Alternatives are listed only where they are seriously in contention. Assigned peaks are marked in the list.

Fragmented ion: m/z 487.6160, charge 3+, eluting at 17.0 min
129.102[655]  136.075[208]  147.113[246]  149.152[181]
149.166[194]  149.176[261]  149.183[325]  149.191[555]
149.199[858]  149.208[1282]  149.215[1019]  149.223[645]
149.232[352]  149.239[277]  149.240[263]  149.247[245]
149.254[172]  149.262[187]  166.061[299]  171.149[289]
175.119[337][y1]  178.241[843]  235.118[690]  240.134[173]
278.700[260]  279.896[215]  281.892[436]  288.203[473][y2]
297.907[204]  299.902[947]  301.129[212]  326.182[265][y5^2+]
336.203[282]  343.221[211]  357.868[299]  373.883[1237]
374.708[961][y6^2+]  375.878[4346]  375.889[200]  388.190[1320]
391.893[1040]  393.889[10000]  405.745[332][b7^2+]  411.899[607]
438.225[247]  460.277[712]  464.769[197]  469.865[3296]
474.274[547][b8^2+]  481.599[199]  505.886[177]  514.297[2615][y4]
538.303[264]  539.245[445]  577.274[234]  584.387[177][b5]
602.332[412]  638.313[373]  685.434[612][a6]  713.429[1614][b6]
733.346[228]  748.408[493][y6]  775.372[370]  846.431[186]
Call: RKVTVEPHPELR
P(correct): 99%
Elemental formula: C64H109N21O18
Theoretical neutral mass: 1459.8259 Da
Error: +0.2 ppm
Share of listed intensity explained: 18%
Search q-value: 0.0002
Organism: Homo sapiens
Stretches of unproven order: R1-V5, P9-E10

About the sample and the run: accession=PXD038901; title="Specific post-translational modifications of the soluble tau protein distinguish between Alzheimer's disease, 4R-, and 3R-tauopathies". Sample: Homo sapiens. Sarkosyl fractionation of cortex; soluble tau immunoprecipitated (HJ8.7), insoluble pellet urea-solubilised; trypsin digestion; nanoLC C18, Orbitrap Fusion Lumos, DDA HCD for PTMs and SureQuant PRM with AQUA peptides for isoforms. Experimental condition: material: post mortem brain cortex. Digested with trypsin. Tandem mass spectra were obtained on Orbitrap Fusion Lumos by means of HCD fragmentation.